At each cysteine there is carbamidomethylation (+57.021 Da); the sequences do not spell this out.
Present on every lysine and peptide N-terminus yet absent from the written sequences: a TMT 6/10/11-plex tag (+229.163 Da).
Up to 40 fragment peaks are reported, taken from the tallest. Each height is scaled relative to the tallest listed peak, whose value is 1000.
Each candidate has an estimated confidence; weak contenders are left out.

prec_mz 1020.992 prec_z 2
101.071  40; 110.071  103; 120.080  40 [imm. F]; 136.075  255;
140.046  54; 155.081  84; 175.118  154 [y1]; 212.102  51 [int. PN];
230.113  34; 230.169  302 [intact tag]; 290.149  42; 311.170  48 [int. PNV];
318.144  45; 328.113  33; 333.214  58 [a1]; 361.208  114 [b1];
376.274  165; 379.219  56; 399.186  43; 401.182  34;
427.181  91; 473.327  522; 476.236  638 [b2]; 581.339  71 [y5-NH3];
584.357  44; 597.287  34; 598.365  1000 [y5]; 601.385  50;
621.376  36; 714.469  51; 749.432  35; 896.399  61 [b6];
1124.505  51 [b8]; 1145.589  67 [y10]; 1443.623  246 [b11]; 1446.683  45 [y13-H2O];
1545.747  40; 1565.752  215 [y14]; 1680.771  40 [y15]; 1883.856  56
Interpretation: MN(deam)TFGDEVFGDPNVLR (70%)

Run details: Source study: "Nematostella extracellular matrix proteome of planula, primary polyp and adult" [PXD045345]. Sample origin: Nematostella vectensis. Recorded for this sample: material: decellularized mesoglea (extracellular matrix). The digestion used trypsin. What were the spectra measured on? Q Exactive.